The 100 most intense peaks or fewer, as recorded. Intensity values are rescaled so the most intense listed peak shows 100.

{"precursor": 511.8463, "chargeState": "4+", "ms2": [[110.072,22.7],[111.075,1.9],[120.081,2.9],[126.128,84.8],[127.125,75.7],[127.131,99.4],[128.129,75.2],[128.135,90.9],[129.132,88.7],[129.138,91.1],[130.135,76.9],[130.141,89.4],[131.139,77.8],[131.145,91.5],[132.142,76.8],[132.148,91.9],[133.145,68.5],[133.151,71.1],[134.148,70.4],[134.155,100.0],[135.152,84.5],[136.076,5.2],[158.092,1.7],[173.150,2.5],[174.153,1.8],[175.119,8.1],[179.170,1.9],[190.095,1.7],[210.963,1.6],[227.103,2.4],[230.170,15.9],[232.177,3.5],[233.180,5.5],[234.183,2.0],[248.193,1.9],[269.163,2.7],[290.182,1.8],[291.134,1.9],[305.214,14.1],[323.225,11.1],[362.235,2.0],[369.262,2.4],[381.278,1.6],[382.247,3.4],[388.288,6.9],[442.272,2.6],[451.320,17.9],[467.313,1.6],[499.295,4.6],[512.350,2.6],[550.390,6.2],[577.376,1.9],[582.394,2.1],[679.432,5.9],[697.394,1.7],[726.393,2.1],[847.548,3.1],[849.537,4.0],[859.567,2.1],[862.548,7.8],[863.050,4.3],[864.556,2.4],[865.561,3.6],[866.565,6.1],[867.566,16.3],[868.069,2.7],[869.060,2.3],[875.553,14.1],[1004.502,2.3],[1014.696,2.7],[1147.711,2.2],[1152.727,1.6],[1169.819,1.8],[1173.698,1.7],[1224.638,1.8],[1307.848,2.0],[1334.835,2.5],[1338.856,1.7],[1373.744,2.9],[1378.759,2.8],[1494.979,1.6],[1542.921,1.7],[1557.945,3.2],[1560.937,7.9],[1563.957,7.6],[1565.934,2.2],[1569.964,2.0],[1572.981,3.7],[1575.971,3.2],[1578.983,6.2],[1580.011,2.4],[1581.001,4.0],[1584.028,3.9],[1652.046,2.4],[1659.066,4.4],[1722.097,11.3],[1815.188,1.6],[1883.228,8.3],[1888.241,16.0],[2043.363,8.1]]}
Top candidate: (+304.21)-K(+304.21)K(+304.21)PVEVK(+304.21) [90%]
Mods: a TMTpro tag on the N-terminus, a TMTpro tag on K1, a TMTpro tag on K2 and a TMTpro tag on K7; Explained intensity: 83%; Bonds covered: 5 of 6; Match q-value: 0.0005; Source protein: FACT complex subunit SSRP1 (SSRP1, Q08945); Protein positions: 533-539; Organism: Homo sapiens; Residues whose order the peaks leave open: P3-V4
Explained peaks: reporter ion (126.128) | reporter ion (127.125) | reporter ion (127.131) | reporter ion (128.129) | reporter ion (128.135) | reporter ion (129.132) | reporter ion (129.138) | reporter ion (130.135) | reporter ion (130.141) | reporter ion (131.139) | reporter ion (131.145) | reporter ion (132.142) | reporter ion (132.148) | reporter ion (133.145) | reporter ion (133.151) | reporter ion (134.148) | reporter ion (134.155) | reporter ion (135.152) | cleaved tag (305.214) | b1^2 (369.262) | y1 (451.320) | y2 (550.390) | y3 (679.432) | y5 (875.553) | b2 (1169.819) | y6 (1307.848) | b5 (1494.979)

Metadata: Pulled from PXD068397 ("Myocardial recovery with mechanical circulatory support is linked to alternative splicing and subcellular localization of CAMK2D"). This one is from Homo sapiens. Proteins were digested with trypsin. The data come from Q Exactive HF-X. Multiply charged fragments may be listed at their singly charged m/z, since the data were charge-deconvoluted.